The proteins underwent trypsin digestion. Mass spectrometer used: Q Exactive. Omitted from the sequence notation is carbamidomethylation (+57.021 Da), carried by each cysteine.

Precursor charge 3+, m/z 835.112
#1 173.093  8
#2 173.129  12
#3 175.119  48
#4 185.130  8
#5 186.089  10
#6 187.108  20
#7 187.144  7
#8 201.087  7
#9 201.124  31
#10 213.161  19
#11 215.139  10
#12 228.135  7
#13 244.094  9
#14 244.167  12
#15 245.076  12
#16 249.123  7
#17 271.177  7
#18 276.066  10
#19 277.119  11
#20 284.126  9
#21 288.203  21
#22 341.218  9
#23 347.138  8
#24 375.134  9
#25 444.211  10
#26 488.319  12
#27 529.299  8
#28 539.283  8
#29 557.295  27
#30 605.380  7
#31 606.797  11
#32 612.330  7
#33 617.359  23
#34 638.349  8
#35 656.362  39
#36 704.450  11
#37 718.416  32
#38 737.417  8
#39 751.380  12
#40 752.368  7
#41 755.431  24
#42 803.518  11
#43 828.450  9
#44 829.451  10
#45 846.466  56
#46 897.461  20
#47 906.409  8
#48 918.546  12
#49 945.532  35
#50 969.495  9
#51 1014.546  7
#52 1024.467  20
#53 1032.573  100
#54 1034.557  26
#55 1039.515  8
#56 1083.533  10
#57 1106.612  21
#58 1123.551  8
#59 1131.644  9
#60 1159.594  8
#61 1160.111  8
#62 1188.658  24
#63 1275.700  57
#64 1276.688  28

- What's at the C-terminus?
  Arginine, R.

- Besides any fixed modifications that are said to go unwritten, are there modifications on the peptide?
  No.

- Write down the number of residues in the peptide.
  Residue count: 24.

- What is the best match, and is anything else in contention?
  VTDGALVVVDCVSGVSVQTETVLR 90%

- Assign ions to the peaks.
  [(1032.57, "y(9)"), (1275.70, "y(12)"), (846.47, "y(7)"), (175.12, "y(1)"), (656.36, "b(7)"), (945.53, "y(8)"), (718.42, "y(6)"), (201.12, "b(2)"), (557.30, "b(6)"), (755.43, "b(8)"), (1188.66, "y(11)"), (617.36, "y(5)"), (288.20, "y(2)"), (187.11, "int. VS"), (213.16, "int. LV"), (488.32, "y(4)"), (173.13, "a(2)"), (276.07, "int. DC"), (829.45, "y(7)-NH3"), (444.21, "b(5)"), (1131.64, "y(10)"), (375.13, "int. VDC"), (828.45, "y(7)-H2O"), (244.09, "int. DGA"), (341.22, "int. GALV"), (737.42, "b(8)-H2O"), (529.30, "a(6)"), (539.28, "b(6)-H2O"), (185.13, "int. AL"), (638.35, "y(12)++"), (347.14, "int. CVS"), (1014.55, "y(9)-H2O"), (228.14, "int. VQ"), (271.18, "y(2)-NH3")]

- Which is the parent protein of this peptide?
  Tr-type G domain-containing protein (DPMN_107685, A0A9D4K7C8), residues 124 to 147.